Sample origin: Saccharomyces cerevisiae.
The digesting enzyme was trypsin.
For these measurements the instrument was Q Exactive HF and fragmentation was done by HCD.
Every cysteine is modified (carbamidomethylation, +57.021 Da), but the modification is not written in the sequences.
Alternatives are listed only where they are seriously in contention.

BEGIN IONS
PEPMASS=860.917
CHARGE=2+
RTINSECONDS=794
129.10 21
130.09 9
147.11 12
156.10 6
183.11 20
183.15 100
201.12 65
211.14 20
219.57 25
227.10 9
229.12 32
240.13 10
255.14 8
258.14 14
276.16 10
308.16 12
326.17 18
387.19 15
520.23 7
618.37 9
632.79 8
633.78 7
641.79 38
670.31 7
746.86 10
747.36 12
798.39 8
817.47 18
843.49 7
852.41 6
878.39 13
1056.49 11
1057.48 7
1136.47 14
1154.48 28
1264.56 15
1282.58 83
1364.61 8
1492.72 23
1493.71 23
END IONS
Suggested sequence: none found
Measured neutral mass: 1719.819 Da